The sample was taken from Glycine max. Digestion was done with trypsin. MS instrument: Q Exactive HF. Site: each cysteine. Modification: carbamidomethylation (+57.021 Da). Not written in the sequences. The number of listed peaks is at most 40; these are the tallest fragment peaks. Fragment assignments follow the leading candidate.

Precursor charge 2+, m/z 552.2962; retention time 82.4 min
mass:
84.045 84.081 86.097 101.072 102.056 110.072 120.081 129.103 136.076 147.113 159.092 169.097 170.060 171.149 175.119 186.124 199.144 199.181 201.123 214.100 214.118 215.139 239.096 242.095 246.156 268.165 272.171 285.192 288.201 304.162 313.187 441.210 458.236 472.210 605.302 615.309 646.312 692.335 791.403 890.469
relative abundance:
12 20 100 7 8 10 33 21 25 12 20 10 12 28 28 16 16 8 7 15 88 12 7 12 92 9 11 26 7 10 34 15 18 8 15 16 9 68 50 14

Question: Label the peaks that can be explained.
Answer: y1 +R 175.119, y2 +A 246.156, y4 +PD 458.236, y5 +F 605.302, y6 +S 692.335, y7 +V 791.403, y8 +V 890.469, b3 +GGV 214.118, b4 +V 313.187, y4-17 441.210, a3 186.124, a4 285.192, internal-VV-28 171.149, internal-VV 199.144, F immonium 120.081

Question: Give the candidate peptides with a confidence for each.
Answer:
  GGVVVSFPDAR [0.99]